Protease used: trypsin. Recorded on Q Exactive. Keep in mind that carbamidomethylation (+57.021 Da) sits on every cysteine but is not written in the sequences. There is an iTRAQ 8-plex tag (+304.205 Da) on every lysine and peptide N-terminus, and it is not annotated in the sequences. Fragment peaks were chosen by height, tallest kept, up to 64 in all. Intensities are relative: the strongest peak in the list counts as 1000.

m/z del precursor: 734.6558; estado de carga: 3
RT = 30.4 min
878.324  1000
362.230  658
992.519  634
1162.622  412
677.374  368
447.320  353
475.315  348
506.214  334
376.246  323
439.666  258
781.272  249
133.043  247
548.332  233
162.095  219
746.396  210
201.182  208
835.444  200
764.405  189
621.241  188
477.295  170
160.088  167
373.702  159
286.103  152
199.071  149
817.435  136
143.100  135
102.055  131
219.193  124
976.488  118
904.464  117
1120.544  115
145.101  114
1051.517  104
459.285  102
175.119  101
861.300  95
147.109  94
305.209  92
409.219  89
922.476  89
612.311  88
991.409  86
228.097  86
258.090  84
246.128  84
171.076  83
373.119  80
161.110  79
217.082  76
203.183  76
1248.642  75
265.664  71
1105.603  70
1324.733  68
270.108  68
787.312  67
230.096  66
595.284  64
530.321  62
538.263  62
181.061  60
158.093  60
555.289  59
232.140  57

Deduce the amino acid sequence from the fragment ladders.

Precursor m/z 734.6558, charge 3+, neutral mass 2200.946 Da.

y ladder, starting at 19.018 for water plus a proton, read from the C-terminus:
y1 175.119: +156.101 = R
y2 232.140: +57.021 = G
y4 506.214: +274.074 = possibly C(+57.02) + N
y5 621.241: +115.027 = D
y6 781.272: +160.031 = C(+57.02)
y7 878.324: +97.052 = P
y8 991.409: +113.085 = L/I
From the last y ion to the intact peptide (MH+): 1210.54 = an unread stretch

In the b series, reading runs from the N-terminus and begins at a proton (1.007):
b1 376.246: +375.239 = A with the terminal +304.21
b2 477.295: +101.049 = T
b3 548.332: +71.037 = A
b4 677.374: +129.042 = E
b5 764.405: +87.031 = S
b6 835.444: +71.039 = A
b7 922.476: +87.032 = S
b8 1051.517: +129.041 = E

Across the two ladders, b 1051.517 to the complement of y 991.409: 160.03 = C(+57.02)

Reading, N- to C-terminus: ATAESASECLPCD[274.074 Da]GR (unresolved stretches are given as masses). I and L are not distinguished.

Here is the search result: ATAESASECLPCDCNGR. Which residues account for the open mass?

C[+57.0215]N weighs 274.074, for the gap of 274.074.
Total: 2200.945 Da calculated, 2200.946 Da from the precursor.

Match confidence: secure
Peak assignments:
mz,ion
878.324,y7
677.374,b4
506.214,y4
376.246,b1
439.666,y7²⁺
781.272,y6
133.043,immonium C(cam)
548.332,b3
746.396,b5-H2O
835.444,b6
764.405,b5
621.241,y5
477.295,b2
199.071,int. ES-H2O
817.435,b6-H2O
102.055,immonium E
904.464,b7-H2O
1051.517,b8
459.285,b2-H2O
175.119,y1
861.300,y7-NH3
922.476,b7
991.409,y8
258.090,int. PC
373.119,int. PCD
217.082,int. ES
230.096,int. PC-CO
530.321,b3-H2O
158.093,y1-NH3
232.140,y2